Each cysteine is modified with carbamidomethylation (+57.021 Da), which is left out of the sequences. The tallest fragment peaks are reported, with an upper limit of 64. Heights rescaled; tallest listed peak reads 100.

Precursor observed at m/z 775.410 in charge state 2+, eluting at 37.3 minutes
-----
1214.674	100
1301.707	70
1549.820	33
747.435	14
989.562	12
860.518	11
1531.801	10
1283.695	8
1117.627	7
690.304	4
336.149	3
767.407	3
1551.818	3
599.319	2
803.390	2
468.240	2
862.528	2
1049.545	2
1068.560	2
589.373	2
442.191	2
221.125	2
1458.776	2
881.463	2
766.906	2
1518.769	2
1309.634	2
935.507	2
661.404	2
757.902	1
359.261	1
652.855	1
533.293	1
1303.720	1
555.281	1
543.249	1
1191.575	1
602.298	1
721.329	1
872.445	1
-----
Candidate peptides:
1) TFSPQEISAMVLVK [99%]
Cleavages seen: 8 of 13 | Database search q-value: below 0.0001 | Protein match: non-chaperonin molecular chaperone ATPase (PDIGIT_LOCUS2044, A0A9W4U319) | Species: Periconia digitata | Order taken from the database: T1-F2, S8-A9, M10-V11, L12-K14
Assigned peaks: 221.125 (a2), 336.149 (b3), 359.261 (y3), 442.191 (int SPQE), 468.240 (int PQEI), 543.249 (b5-H2O), 589.373 (y5), 599.319 (y11-NH3++), 690.304 (b6), 747.435 (y7), 766.906 (prec-NH3++), 767.407 (prec-NH3++ iso1), 803.390 (b7), 860.518 (y8), 989.562 (y9), 1117.627 (y10), 1191.575 (b11), 1214.674 (y11), 1283.695 (y12-H2O), 1301.707 (y12), 1549.820 (prec)

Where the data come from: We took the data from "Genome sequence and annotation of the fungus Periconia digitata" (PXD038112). The sample was sourced from Periconia digitata. The digesting enzyme was trypsin. Instrument for these spectra: timsTOF Pro.